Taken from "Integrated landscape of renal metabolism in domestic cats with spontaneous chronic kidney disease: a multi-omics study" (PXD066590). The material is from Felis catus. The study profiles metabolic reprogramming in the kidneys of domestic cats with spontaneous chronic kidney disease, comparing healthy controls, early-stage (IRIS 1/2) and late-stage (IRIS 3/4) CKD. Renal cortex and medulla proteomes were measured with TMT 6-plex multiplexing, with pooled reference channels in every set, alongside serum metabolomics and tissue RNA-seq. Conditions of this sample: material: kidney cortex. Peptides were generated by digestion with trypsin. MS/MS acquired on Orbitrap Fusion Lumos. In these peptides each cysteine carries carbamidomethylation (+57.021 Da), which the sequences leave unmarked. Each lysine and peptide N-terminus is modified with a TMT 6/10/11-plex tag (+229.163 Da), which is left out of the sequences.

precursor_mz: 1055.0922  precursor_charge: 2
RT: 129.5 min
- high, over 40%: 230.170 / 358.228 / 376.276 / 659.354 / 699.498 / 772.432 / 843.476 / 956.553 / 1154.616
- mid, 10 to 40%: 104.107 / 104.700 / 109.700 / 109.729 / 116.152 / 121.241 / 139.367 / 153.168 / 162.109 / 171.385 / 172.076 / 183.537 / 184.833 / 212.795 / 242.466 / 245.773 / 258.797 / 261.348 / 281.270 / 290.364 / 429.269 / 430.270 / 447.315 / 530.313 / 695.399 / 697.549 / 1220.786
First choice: QATEIAILNANYMAK
Conf.: 99%
PTMs: only the fixed ones
Monoisotopic mass: 2108.1706 Da
Mass error: -0.3 ppm
From protein: Glycine cleavage system P protein (GLDC, A0ABI7X759)
Protein positions: 827-841
Protein's organism: Felis catus
Neutral mass: 2108.170 Da
Peak labels:
- 230.170: tag ion
- 358.228: b1
- 376.276: y1
- 429.269: b2
- 447.315: y2
- 530.313: b3
- 659.354: b4
- 772.432: b5
- 843.476: b6
- 956.553: b7